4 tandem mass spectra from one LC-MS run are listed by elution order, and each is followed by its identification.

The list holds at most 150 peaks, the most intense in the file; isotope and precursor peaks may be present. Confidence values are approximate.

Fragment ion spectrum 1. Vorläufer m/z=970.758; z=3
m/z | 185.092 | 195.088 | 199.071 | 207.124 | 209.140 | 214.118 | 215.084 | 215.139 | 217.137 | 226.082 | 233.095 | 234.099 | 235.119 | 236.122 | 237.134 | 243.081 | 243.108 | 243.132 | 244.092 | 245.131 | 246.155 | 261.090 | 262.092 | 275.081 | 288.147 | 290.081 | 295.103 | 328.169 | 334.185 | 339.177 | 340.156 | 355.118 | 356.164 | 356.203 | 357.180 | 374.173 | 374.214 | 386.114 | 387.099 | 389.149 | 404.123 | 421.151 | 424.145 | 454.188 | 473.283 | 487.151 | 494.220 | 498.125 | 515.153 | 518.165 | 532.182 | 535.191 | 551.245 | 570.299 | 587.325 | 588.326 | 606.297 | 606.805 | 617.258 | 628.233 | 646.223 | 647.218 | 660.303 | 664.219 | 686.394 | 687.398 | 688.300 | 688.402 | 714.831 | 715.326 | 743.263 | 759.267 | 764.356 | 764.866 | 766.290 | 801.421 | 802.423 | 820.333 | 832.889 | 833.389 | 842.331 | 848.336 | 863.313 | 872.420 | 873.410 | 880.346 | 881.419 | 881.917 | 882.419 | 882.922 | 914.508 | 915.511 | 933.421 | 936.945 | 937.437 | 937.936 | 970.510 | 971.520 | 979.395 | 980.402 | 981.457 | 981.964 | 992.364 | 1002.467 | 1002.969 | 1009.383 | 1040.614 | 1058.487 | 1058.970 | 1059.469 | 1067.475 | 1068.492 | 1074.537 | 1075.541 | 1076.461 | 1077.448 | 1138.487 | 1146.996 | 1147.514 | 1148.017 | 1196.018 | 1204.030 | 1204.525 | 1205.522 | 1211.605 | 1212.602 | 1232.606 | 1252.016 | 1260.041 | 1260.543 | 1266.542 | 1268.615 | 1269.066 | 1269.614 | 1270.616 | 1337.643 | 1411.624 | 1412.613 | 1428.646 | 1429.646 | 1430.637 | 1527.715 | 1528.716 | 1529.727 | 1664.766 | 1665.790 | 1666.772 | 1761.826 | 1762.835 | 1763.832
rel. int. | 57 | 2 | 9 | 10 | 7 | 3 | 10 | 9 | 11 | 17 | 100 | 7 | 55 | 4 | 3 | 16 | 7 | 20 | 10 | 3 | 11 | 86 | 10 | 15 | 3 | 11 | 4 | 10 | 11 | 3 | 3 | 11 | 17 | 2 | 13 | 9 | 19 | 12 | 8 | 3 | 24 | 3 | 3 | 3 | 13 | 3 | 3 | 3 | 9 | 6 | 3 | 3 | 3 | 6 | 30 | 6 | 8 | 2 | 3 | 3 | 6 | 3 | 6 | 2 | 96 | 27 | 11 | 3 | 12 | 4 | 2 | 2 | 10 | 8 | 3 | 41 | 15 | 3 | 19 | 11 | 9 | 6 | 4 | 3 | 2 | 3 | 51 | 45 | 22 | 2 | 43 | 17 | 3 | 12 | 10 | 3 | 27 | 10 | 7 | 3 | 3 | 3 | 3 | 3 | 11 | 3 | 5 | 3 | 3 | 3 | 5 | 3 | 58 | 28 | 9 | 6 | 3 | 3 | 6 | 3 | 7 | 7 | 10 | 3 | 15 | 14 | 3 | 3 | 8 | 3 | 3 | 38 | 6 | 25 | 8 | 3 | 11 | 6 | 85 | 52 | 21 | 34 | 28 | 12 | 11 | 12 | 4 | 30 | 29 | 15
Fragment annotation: y2 at 246.16, y3 at 374.21, y4 at 473.28, y5 at 587.33, y6 at 686.39, y7 at 801.42, y8 at 914.51, y9 at 1074.54, y10 at 1211.61, y10++ at 606.30, y11 at 1268.62, y12 at 1428.65, y12++ at 714.83, y13 at 1527.72, y13++ at 764.36, y14 at 1664.77, y14++ at 832.89, y15 at 1761.83, y15++ at 881.42, y17++ at 1002.47, y19++ at 1147.00, y20++ at 1204.03, b2 at 261.09, b3 at 374.17, b5 at 617.26, y3-H2O at 356.20, y5-NH3 at 570.30, y12-NH3 at 1411.62, y15-H2O++ at 872.42, y18-NH3++ at 1058.49, y19-NH3++ at 1138.49, y21-NH3++ at 1260.04, b2-H2O at 243.08, b3-H2O at 356.16, a2 at 233.10, internal GH at 195.09, internal PH-CO at 207.12, internal HV-CO at 209.14, internal VN at 214.12, internal IE-CO at 215.14, internal MI-CO at 217.14, internal EN-H2O at 226.08, internal PH at 235.12, internal HV at 237.13, internal NQ at 243.11, internal IE at 243.13, internal EN at 244.09, internal MI at 245.13, internal NC(cam) at 275.08, internal C(cam)E at 290.08, internal PHV at 334.19, internal C(cam)GH at 355.12, internal ENC(cam)-H2O at 386.11, internal C(cam)LD at 389.15, internal ENC(cam) at 404.12, internal HVC(cam)G at 454.19, internal PHVC(cam) at 494.22, internal NC(cam)EN at 518.17, internal C(cam)ENQ at 532.18, internal PHVC(cam)GH at 688.30, a2 13C at 234.10, internal PH 13C at 236.12, b2 13C at 262.09, y5 13C at 588.33, y6 13C at 687.40, y6 13C2 at 688.40, y7 13C at 802.42, y14++ 13C at 833.39, y15++ 13C at 881.92, y15++ 13C2 at 882.42, y15++ 13C3 at 882.92, y8 13C at 915.51, y17++ 13C at 1002.97, y9 13C at 1075.54, y20++ 13C at 1204.53, y10 13C at 1212.60, y21-NH3++ 13C at 1260.54, y11 13C at 1269.61, y11 13C2 at 1270.62, y12 13C at 1429.65, y12 13C2 at 1430.64, y13 13C at 1528.72, y13 13C2 at 1529.73, y15 13C at 1762.84, y15 13C2 at 1763.83
Sequence: EMIENC(cam)ENQPHVC(cam)GHC(cam)LDVNVQAR via the M+1 peak [firm]

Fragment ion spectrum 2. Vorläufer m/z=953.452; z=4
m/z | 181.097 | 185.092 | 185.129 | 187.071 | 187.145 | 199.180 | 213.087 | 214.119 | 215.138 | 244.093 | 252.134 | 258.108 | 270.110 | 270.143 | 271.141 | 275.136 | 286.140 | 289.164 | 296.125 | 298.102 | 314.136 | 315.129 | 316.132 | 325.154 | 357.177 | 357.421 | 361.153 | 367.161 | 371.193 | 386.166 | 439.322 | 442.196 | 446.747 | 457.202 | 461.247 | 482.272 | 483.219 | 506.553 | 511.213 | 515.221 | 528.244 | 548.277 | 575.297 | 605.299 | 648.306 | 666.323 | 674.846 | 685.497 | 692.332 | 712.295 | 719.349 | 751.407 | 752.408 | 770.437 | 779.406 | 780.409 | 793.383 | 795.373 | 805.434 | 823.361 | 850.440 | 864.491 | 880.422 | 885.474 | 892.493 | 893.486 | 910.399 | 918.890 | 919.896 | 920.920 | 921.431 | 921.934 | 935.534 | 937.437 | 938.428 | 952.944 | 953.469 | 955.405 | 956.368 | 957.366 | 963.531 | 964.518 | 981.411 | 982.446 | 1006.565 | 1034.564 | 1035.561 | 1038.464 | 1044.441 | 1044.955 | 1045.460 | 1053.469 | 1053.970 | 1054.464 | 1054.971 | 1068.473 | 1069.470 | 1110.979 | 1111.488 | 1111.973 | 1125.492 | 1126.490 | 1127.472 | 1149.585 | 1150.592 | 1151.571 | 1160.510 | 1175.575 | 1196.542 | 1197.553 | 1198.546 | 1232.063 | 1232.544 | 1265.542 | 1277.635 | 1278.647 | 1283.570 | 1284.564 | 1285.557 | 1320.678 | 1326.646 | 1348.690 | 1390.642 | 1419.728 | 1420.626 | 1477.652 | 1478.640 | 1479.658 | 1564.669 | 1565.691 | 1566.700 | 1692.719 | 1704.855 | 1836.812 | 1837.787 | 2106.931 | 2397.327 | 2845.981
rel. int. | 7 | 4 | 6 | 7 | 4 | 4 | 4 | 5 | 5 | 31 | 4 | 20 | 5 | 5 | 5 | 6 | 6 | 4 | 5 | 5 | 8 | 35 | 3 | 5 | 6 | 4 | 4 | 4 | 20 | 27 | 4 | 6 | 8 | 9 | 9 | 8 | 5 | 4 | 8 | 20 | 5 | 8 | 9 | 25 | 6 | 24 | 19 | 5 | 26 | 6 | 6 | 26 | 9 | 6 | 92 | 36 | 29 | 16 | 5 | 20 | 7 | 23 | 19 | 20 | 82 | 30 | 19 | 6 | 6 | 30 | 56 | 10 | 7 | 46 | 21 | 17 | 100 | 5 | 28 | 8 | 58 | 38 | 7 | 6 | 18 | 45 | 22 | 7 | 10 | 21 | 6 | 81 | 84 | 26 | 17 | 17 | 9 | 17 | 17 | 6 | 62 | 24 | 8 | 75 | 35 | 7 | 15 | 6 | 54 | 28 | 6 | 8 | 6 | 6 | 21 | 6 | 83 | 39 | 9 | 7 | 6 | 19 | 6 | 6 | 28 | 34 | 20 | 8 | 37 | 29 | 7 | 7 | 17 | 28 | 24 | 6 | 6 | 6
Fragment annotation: y2 at 289.16, y4 at 461.25, y5 at 548.28, y6 at 605.30, y7 at 692.33, y8 at 793.38, y9 at 880.42, y10 at 937.44, y11 at 1068.47, y12 at 1125.49, y13 at 1196.54, y14 at 1283.57, y15 at 1420.63, y16 at 1477.65, y17 at 1564.67, y18 at 1692.72, y20 at 1836.81, y20++ at 918.89, y23++ at 1053.47, y24++ at 1110.98, y25++ at 1160.51, b6 at 666.32, b7 at 779.41, b8 at 892.49, b8++ at 446.75, b9 at 963.53, b9++ at 482.27, b10 at 1034.56, b11 at 1149.59, b11++ at 575.30, b12 at 1277.64, b13 at 1348.69, b13++ at 674.85, b14 at 1419.73, b17 at 1704.86, y14-H2O at 1265.54, y20-NH3++ at 910.40, y23-NH3++ at 1044.96, b6-H2O at 648.31, b6-NH3++ at 325.15, a7 at 751.41, a8 at 864.49, a9 at 935.53, a10 at 1006.57, internal DP-CO at 185.09, internal LA at 185.13, internal AD at 187.07, internal TI-CO at 187.15, internal DP at 213.09, internal AAA at 214.12, internal TI at 215.14, internal DQ at 244.09, internal PTA-H2O at 252.13, internal AAD at 258.11, internal PTA at 270.14, internal QAA at 271.14, internal AVD at 286.14, internal DPT-H2O at 296.13, internal DPT at 314.14, internal ADQ at 315.13, internal AAVD at 357.18, internal LAAD at 371.19, internal AADQ at 386.17, internal ADQ 13C at 316.13, a7 13C at 752.41, b7 13C at 780.41, b10 13C at 1035.56, y23-NH3++ 13C at 1045.46, y23++ 13C at 1053.97, y23++ 13C2 at 1054.46, y23++ 13C3 at 1054.97, y11 13C at 1069.47, y24++ 13C at 1111.49, y12 13C at 1126.49, b11 13C at 1150.59, y13 13C at 1197.55, y13 13C2 at 1198.55, b12 13C at 1278.65, y14 13C at 1284.56, y14 13C2 at 1285.56
Sequence: SRYGTTILAADQAAAVDPTAGSQSGHSAGMGSTSGSTANR via the M+1 peak [firm]

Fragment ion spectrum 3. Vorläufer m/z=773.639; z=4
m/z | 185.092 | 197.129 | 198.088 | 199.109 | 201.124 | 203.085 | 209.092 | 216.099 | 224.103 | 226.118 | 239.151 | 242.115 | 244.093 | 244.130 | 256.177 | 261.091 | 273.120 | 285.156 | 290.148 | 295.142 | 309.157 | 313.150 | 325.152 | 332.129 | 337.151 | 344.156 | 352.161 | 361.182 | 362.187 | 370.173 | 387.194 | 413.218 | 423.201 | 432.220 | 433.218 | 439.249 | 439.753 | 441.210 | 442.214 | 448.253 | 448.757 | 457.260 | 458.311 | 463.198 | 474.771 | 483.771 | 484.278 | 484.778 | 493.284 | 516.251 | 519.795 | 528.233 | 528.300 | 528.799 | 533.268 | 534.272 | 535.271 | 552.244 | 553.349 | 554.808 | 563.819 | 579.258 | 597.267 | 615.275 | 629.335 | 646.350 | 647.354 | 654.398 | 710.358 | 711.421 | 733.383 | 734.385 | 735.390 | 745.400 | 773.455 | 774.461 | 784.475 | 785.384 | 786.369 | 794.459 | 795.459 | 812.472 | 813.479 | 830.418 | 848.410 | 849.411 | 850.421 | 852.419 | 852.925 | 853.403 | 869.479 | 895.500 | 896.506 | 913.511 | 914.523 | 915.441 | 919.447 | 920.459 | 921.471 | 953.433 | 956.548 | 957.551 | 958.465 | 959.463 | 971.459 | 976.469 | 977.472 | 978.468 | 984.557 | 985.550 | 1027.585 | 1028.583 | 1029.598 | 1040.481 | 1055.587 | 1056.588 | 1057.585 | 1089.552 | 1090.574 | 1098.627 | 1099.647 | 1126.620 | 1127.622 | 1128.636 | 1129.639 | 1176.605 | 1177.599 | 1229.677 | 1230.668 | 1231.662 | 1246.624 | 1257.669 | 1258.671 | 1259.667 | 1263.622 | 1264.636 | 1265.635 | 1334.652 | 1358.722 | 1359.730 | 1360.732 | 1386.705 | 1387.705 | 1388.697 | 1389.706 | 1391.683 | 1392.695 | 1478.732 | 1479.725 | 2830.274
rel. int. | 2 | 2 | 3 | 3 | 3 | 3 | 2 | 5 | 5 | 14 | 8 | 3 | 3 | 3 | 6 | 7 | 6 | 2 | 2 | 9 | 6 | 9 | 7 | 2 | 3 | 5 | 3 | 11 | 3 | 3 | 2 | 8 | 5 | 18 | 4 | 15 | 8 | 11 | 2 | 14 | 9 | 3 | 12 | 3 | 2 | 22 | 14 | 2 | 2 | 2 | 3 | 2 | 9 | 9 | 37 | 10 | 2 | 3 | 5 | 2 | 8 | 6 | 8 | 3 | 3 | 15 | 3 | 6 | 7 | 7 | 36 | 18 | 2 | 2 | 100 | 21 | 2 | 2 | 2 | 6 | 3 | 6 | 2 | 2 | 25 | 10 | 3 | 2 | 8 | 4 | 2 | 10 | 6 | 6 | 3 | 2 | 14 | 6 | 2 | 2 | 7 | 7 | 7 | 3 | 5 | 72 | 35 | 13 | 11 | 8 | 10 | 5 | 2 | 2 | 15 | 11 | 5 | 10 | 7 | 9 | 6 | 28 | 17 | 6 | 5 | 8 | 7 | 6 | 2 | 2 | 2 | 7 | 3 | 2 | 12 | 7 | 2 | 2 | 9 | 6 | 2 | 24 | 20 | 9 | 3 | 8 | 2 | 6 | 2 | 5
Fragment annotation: y2 at 290.15, y3 at 361.18, y4 at 432.22, y5 at 533.27, y6 at 646.35, y7 at 733.38, y8 at 848.41, y9 at 919.45, y10 at 976.47, y11 at 1089.55, y12 at 1176.61, y13 at 1263.62, y15 at 1391.68, y16 at 1478.73, y19++ at 852.42, b2 at 256.18, b5 at 553.35, b6 at 654.40, b7 at 711.42, b8 at 812.47, b9 at 913.51, b9++ at 457.26, b10 at 984.56, b11 at 1055.59, b11++ at 528.30, b12 at 1126.62, b12++ at 563.82, b13 at 1257.67, b13++ at 629.34, b14 at 1386.71, y2-NH3 at 273.12, y3-NH3 at 344.16, y5-NH3 at 516.25, y8-H2O at 830.42, y10-H2O at 958.47, b2-NH3 at 239.15, b8-H2O at 794.46, b9-H2O at 895.50, b9-H2O++ at 448.25, b10-H2O++ at 483.77, b12-H2O++ at 554.81, a8 at 784.48, a11 at 1027.59, a12 at 1098.63, a13 at 1229.68, a14 at 1358.72, internal GAS-H2O at 198.09, internal PT at 199.11, internal TV at 201.12, internal AM at 203.09, internal GAS at 216.10, internal PGA at 226.12, internal GAD at 244.09, internal TAA at 244.13, internal ME at 261.09, internal PGAS at 313.15, internal AME at 332.13, internal PGASG at 370.17, internal PGASGA at 441.21, y3 13C at 362.19, internal PGASGA 13C at 442.21, b9-H2O++ 13C at 448.76, b10-H2O++ 13C at 484.28, b10-H2O++ 13C2 at 484.78, b11++ 13C at 528.80, y5 13C at 534.27, y5 13C2 at 535.27, y6 13C at 647.35, y7 13C at 734.39, y7 13C2 at 735.39, b8-H2O 13C at 795.46, b8 13C at 813.48, y8 13C at 849.41, y8 13C2 at 850.42, y19++ 13C at 852.93, b9-H2O 13C at 896.51, y10-H2O 13C at 959.46, y10 13C at 977.47, y10 13C2 at 978.47, a11 13C at 1028.58, b11 13C at 1056.59, b11 13C2 at 1057.59, b12 13C at 1127.62, y12 13C at 1177.60, b13 13C at 1258.67, b13 13C2 at 1259.67, y13 13C at 1264.64, y13 13C2 at 1265.64, a14 13C at 1359.73, a14 13C2 at 1360.73, b14 13C at 1387.71, b14 13C2 at 1388.70, b14 13C3 at 1389.71, y15 13C at 1392.70, y16 13C at 1479.73
Sequence: VRPTVTGTTAAAMEPGASGASSLGADSLTAADR via the M+2 peak [firm]

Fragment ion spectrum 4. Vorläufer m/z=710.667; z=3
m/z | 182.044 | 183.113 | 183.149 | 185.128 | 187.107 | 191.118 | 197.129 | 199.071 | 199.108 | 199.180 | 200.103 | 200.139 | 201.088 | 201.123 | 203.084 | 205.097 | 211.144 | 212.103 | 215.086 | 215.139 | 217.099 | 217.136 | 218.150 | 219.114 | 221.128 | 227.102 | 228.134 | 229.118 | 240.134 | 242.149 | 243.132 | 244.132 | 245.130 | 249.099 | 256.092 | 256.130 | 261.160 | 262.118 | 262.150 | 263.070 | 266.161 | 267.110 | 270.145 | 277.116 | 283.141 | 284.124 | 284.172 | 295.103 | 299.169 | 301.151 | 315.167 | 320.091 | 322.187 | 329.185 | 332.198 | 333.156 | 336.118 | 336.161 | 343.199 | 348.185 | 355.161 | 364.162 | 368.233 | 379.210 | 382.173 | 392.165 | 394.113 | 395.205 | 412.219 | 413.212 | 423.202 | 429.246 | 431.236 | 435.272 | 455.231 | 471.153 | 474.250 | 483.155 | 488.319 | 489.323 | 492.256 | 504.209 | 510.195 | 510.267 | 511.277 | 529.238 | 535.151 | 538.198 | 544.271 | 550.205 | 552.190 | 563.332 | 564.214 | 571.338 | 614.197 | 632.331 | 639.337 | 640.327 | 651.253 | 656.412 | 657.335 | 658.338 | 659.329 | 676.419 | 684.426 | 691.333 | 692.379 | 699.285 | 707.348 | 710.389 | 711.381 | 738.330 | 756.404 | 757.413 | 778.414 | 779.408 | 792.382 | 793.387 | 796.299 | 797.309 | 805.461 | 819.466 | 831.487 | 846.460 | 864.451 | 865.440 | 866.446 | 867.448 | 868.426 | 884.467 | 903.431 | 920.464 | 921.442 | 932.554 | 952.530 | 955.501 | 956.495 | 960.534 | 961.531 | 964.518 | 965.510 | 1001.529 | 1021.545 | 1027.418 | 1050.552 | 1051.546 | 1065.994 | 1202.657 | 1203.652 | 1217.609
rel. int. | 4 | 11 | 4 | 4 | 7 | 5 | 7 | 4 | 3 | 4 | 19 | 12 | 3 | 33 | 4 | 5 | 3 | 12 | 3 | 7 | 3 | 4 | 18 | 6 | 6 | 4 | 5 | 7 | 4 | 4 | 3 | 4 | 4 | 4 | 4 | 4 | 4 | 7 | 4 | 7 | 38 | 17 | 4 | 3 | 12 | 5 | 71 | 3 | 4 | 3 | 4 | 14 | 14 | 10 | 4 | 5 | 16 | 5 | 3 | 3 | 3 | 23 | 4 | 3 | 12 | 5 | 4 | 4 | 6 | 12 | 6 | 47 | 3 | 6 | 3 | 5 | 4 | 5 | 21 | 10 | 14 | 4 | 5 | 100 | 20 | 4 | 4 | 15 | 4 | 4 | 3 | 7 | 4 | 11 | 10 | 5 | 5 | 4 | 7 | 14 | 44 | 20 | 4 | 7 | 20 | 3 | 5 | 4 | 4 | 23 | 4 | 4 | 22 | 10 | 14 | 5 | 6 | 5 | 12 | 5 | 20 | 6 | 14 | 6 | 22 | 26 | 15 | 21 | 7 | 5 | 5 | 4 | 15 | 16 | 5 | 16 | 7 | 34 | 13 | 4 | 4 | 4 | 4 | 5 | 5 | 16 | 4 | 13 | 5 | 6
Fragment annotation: y2 at 284.17, y3 at 413.21, y4 at 510.27, y5 at 657.34, y6 at 756.40, y7 at 884.47, y8 at 955.50, b3 at 336.12, b4 at 483.16, b5 at 614.20, b10 at 1027.42, y2-H2O at 266.16, y3-H2O at 395.21, y4-H2O at 492.26, b2-H2O at 203.08, b7-H2O at 796.30, internal SVG at 244.13, internal GGF at 262.12, internal AQV at 299.17, internal SVGG at 301.15, internal GDM(ox) at 320.09, internal GGFA at 333.16, internal PEH at 364.16, internal M(ox)ML at 392.17, internal DM(ox)M at 394.11, y5 13C at 658.34, y6 13C at 757.41, b7-H2O 13C at 797.31
Sequence: YGDM(ox)MLSVGGFAQVFPEHK via the M+1 peak [good]; else YGDMM(ox)LSVGGFAQVFPEHK via the M+1 peak [speculative]
These differ only in where the modification sits.

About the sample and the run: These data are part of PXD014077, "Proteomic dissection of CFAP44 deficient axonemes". The sample derives from Leishmania mexicana MHOM/GT/2001/U1103. Recorded for this sample: strain: MHOM/GT/2001/U1103 Cas9 T7; material: flagellar skeletons (axonemes) of promastigotes; genotype: parental (Cas9 T7); extract: detergent- and salt-insoluble flagellar skeleton fraction. Digestion protease: trypsin. For these measurements the instrument was Q Exactive and fragmentation was done by HCD.